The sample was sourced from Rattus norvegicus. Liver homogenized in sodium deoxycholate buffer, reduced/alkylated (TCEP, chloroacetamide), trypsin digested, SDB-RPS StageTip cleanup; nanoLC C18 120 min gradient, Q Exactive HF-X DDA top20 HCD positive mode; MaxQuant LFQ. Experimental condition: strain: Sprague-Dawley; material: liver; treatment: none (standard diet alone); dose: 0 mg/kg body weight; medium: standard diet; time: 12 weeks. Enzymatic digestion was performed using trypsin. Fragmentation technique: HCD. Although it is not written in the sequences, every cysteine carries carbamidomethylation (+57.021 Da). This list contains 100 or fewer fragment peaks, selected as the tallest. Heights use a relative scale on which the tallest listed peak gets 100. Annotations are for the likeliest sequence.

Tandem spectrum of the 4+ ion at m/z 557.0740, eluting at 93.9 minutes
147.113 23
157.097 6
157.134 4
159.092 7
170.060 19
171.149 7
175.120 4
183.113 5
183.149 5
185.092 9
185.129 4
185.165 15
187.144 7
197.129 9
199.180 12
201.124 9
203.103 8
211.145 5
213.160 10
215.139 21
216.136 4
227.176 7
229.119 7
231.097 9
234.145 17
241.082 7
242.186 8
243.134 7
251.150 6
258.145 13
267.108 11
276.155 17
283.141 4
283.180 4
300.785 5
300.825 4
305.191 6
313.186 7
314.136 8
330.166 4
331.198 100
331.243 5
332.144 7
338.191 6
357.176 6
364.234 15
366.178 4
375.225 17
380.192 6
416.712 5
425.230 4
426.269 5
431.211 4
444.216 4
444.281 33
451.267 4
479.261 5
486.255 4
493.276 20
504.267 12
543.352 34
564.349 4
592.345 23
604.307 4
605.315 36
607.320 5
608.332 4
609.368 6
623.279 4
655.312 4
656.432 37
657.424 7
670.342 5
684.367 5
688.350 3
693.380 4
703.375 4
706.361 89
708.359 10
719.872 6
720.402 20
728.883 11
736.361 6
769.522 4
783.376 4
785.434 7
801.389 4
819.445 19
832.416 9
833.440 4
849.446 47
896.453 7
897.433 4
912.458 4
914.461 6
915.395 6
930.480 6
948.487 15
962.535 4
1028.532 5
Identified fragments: 147.113 y1; 234.145 y2; 331.198 y3; 444.281 y4; 543.352 y5; 656.432 y6; 769.522 y7; 242.186 b2; 1028.532 b9; 607.320 b11^2; 693.380 b13^2; 728.883 b14^2; 486.255 b14^3; 785.434 b15^2; 216.136 y2-H2O; 313.186 y3-H2O; 157.097 y3-H2O^2; 426.269 y4-H2O; 684.367 b13-H2O^2; 719.872 b14-H2O^2; 833.440 b16-NH3^2
Rank 1: LKEATIQEDKGATAILVLPSK [99%]
Chemical formula: C99H173N25O32; Calculated mass: 2224.2678 Da; Mass error: -0.4 ppm; Matched intensity: 30%; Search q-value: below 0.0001; From protein: Long-chain fatty acid transport protein 5 (Slc27a5, Q9ES38); Residues: 163-183; Species: Rattus norvegicus
Probable second peptide in the scan: LLHEVQELTTEVEK (3+), giving 227.176 b2; 276.155 y2; 364.234 b3; 375.225 y3; 493.276 b4; 504.267 y4; 592.345 b5; 605.315 y5; 706.361 y6; 720.402 b6; 819.445 y7; 849.446 b7; 948.487 y8; 962.535 b8